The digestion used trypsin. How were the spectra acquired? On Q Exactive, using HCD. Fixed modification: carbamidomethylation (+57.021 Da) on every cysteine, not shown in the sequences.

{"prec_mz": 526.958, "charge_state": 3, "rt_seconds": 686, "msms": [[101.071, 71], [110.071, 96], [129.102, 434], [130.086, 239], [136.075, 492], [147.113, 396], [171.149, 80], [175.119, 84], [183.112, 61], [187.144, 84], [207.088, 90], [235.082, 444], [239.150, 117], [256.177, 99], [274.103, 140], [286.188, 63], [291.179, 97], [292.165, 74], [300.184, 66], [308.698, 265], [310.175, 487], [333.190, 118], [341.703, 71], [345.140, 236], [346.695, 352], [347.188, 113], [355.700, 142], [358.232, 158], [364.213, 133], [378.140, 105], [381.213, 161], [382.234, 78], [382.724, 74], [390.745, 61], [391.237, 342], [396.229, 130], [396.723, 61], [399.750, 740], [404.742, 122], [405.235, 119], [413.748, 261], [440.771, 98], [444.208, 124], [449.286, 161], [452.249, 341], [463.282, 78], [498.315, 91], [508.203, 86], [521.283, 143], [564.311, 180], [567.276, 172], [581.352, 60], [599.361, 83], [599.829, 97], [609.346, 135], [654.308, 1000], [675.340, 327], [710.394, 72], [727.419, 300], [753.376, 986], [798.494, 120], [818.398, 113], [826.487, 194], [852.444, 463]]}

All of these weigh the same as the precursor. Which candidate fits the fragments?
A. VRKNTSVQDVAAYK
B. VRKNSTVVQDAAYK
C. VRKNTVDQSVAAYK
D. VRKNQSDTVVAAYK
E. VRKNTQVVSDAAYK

Answer: E (VRKNTQVVSDAAYK). How many b and y ions match? 10 for A, 9 for B, 10 for C, 8 for D and 19 for E.

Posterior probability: 99%
Fragment annotation:
y1 147.11
y2 310.18
y3 381.21
y4 452.25
y5 567.28
y6 654.31
y7 753.38
y8 852.44
b2 256.18
b4 498.32
b5 599.36
b5(2+) 300.18
b6 727.42
b6(2+) 364.21
b7 826.49
b7(2+) 413.75
b8(2+) 463.28
b10(2+) 564.31
b11(2+) 599.83
y1-H2O 129.10
y1-NH3 130.09
y2-H2O 292.17
b2-NH3 239.15
b5-H2O 581.35
b5-H2O(2+) 291.18
b6-NH3 710.39
b6-NH3(2+) 355.70
b7-H2O(2+) 404.74
b7-NH3(2+) 405.24
a7 798.49
precursor-NH3(3+) 521.28
internal-SDA 274.10
internal-SDAA 345.14
imm(Q) 101.07
imm(Y) 136.08